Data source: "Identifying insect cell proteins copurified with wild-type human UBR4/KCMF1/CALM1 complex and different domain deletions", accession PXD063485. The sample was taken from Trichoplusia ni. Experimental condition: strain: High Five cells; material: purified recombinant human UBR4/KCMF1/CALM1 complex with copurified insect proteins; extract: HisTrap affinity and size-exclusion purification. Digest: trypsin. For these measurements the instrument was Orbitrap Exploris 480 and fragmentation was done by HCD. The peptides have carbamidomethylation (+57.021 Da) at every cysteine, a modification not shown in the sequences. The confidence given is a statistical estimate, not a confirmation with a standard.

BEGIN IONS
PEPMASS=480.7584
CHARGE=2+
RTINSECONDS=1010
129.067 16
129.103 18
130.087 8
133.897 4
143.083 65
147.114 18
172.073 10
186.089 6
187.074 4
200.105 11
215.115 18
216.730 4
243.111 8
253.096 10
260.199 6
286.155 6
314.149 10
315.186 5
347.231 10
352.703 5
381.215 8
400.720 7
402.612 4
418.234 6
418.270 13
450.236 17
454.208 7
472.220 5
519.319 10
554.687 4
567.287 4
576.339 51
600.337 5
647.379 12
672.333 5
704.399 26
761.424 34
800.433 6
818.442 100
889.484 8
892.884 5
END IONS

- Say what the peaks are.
  129.067: internal-AG, 129.103: y_1-H2O, 130.087: y_1-NH3, 143.083: b_2, 147.114: y_1, 172.073: internal-GGG, 186.089: internal-AGG, 200.105: b_3, 243.111: internal-AGGG, 260.199: y_2, 286.155: a_5, 314.149: b_5, 315.186: y_7-H2O^2, 347.231: y_3, 352.703: y_8^2, 381.215: y_9^2, 400.720: y_10-H2O^2, 418.270: y_4, 519.319: y_5, 576.339: y_6, 647.379: y_7, 704.399: y_8, 761.424: y_9, 800.433: y_10-H2O, 818.442: y_10, 889.484: y_11

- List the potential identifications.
    AAGGGAGTASLK | 99%

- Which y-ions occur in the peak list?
  y1, y2, y3, y4, y5, y6, y7, y8, y9, y10 and y11.

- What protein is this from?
  CCR4-NOT transcription complex subunit 3 (LOC113491996, A0A7E5V9U4), residues 452 to 463.